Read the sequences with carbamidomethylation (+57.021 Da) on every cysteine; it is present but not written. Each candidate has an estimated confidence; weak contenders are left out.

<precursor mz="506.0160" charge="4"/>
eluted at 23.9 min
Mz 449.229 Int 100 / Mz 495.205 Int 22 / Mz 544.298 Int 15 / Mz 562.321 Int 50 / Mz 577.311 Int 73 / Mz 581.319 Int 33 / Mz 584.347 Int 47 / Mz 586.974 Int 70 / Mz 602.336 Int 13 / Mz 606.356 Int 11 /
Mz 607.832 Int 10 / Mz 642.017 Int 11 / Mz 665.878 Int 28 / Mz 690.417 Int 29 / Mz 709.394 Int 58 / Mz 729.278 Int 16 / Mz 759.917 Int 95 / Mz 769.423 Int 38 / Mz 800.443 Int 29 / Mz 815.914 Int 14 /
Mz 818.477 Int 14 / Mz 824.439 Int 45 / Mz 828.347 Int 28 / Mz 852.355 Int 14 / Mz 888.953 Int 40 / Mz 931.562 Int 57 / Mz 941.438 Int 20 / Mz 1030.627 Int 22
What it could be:
#1 MIEETSYHVLQKITGSGK: firm, 99%
Modifications: none
Calculated monoisotopic mass: 2020.0299 Da
Error: +2.5 ppm
Matched intensity: 48%
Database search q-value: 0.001
Marked peaks: 562.32: y6 | 690.42: y7 | 818.48: y8 | 931.56: y9 | 1030.63: y10 | 584.35: y11^2 | 665.88: y12^2 | 709.39: y13^2 | 759.92: y14^2 | 824.44: y15^2 | 888.95: y16^2

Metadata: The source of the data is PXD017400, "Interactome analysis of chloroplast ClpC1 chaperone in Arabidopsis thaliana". The origin of the sample is Arabidopsis thaliana. Experimental condition: material: rosette leaf, StrepTactin affinity eluate. Proteins were subjected to digestion with trypsin. Data acquired on Q Exactive.